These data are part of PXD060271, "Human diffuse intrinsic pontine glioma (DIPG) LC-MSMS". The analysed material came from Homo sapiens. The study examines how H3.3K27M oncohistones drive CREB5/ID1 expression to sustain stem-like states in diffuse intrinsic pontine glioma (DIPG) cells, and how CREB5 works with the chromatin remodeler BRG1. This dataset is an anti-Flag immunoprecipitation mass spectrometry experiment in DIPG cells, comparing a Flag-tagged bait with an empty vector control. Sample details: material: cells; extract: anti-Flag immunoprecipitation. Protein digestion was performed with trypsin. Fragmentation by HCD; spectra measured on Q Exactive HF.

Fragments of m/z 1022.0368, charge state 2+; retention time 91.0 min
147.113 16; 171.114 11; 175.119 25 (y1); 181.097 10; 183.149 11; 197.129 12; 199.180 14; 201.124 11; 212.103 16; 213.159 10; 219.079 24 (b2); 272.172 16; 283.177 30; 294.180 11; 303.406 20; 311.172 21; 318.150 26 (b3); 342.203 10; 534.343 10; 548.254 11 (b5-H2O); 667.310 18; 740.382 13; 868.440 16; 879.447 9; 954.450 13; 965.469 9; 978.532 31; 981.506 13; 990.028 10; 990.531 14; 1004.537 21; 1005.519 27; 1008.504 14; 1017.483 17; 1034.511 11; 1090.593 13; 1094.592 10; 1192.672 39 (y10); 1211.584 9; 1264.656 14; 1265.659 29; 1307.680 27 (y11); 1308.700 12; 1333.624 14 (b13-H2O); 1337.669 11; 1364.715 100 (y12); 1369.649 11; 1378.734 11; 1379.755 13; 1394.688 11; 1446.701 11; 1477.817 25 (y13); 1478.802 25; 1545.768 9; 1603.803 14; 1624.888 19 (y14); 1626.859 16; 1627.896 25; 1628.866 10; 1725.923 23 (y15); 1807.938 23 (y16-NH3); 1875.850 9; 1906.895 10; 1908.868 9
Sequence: M[+15.9949]AVTFIGN[+0.9840]STAIQELFKR (0.90)
Modifications: oxidation on M1 and deamidation on N8; Theoretical neutral mass: 2042.0507 Da; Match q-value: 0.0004; Protein: Tubulin beta chain (TUBB, P07437); Taxon: Homo sapiens; Neutral mass: 2042.059 Da